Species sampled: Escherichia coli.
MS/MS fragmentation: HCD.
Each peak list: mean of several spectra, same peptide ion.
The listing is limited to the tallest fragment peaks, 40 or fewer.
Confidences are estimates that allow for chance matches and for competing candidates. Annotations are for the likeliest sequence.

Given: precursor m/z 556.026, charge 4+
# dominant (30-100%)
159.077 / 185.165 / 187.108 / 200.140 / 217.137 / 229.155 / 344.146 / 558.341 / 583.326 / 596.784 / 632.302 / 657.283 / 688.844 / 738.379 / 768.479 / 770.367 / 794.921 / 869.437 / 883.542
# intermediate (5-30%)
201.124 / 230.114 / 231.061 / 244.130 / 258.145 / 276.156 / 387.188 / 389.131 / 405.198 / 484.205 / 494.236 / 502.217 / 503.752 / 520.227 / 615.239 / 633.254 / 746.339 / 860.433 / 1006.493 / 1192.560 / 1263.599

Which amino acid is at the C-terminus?
That is lysine (K).

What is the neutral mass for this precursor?
Neutral mass = 4 × (m/z − 1.00728) = 2220.075 Da.

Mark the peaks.
159.077 (b2) | 231.061 (internal DD) | 258.145 (y2-H2O) | 276.156 (y2) | 344.146 (internal DDL) | 387.188 (y3-H2O) | 389.131 (b4) | 405.198 (y3) | 484.205 (b5-H2O) | 502.217 (b5) | 503.752 (y8++) | 520.227 (y4) | 596.784 (y10++) | 615.239 (b6-H2O) | 632.302 (y11++) | 633.254 (b6) | 657.283 (y5) | 688.844 (y12++) | 738.379 (y13++) | 746.339 (b7) | 770.367 (y6) | 794.921 (y14++) | 860.433 (y15++) | 869.437 (y7) | 1006.493 (y8) | 1192.560 (y10) | 1263.599 (y11)

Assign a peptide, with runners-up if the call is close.
* SADDLMLVLAADHVIHDEEK (0.99)

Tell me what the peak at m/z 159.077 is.
m/z: 159.077 | Ion: b2 | Description: the first 2 residues (SA), charge 1+

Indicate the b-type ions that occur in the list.
b2, b4, b5, b6 and b7.